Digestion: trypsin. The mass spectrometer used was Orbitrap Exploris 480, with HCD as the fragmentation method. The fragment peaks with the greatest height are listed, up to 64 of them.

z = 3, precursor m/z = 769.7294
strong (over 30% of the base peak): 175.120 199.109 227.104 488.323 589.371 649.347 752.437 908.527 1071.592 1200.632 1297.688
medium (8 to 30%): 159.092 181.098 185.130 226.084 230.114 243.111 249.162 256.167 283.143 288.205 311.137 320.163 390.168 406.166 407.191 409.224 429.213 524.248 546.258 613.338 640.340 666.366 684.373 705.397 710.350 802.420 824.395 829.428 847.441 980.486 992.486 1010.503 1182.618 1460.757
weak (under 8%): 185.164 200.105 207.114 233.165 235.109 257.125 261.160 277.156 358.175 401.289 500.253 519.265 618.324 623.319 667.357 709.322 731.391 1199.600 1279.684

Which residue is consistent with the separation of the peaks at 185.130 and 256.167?
The difference is 71.037, which corresponds to alanine (A), residue mass 71.037.

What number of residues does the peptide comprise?
Length: 19 residues.

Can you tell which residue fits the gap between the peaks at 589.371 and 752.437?
That is a gap of 163.066, so it matches tyrosine (Y) (residue mass 163.063).

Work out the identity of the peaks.
y1: 175.120
y2: 288.205
y3: 401.289
y4: 488.323
y5: 589.371
y6: 752.437
y7: 908.527
y8: 1071.592
y9: 1200.632
y10: 1297.688
y10 2+: 649.347
y11: 1460.757
b2: 185.130
b3: 256.167
b6: 613.338
b7: 684.373
b8: 847.441
b9: 1010.503
y9-H2O: 1182.618
y10-H2O: 1279.684
y10-H2O 2+: 640.340
b7-H2O: 666.366
b8-H2O: 829.428
b9-H2O: 992.486
internal PE-CO: 199.109
internal QA: 200.105
internal AY-CO: 207.114
internal PE: 227.104
internal TQ: 230.114
internal AY: 235.109
internal QQ: 257.125
internal YK[+27.9949]: 320.163
internal TQQ: 358.175
internal YPE: 390.168
internal ATQQ: 429.213
internal PEYK[+27.9949]: 546.258
internal PEYK[+27.9949]Y: 709.322

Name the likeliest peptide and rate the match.
ALATQQAYYPEYK[+27.9949]YTSILR
Estimated probability: 90%

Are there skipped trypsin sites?
Missed cleavages: none.

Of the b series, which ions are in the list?
b2, b3, b6, b7, b8 and b9.